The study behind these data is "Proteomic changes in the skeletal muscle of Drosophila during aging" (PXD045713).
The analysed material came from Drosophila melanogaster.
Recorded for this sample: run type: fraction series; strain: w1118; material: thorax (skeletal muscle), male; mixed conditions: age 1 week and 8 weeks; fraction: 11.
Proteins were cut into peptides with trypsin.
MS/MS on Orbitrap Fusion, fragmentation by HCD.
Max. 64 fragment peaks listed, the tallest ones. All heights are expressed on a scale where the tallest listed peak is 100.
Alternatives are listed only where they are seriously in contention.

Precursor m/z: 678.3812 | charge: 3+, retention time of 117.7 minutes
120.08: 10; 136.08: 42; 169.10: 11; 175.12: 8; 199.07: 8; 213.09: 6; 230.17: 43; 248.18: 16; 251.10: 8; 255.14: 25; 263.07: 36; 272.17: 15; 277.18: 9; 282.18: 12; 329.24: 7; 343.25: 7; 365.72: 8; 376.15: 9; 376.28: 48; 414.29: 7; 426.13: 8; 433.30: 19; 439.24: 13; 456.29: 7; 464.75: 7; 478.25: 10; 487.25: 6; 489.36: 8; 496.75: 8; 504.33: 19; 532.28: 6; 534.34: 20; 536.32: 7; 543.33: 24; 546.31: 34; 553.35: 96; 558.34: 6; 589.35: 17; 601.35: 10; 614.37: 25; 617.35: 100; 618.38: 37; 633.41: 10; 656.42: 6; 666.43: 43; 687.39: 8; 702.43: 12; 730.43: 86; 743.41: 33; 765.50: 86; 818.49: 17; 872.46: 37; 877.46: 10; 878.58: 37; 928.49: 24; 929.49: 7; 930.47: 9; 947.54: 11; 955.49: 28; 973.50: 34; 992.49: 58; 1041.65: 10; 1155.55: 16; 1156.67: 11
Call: (tmt)-TTNAIM(ox)DYIVLPALPR
Probability correct: 99%
Alternatives: none
Modifications: a TMT 6/10/11-plex tag on the N-terminus and oxidation on M6
Chemical formula: C89[13C]4H154N21[15N]O26S
Calculated monoisotopic mass: 2032.1230 Da
Error: -0.6 ppm
Cleavages seen: 12 of 15
Observed mass: 2032.122 Da
Order not shown by the fragments: T1-N3, A13-L14
Peak identities: 136.08 (imm Y), 169.10 (internal-PA), 175.12 (y1+), 230.17 (tag ion), 255.14 (y2-NH3+), 263.07 (internal-M(ox)D), 272.17 (y2+), 277.18 (y5++), 282.18 (internal-LPA), 376.15 (internal-IM(ox)D), 426.13 (internal-M(ox)DY), 456.29 (y4+), 536.32 (y5-NH3+), 546.31 (b3+), 553.35 (y5+), 589.35 (a4+), 617.35 (b4+), 666.43 (y6+), 702.43 (a5+), 730.43 (b5+), 765.50 (y7+), 877.46 (b6+), 878.58 (y8+), 928.49 (b7-CH4SO+), 992.49 (b7+), 1041.65 (y9+), 1155.55 (b8+), 1156.67 (y10+)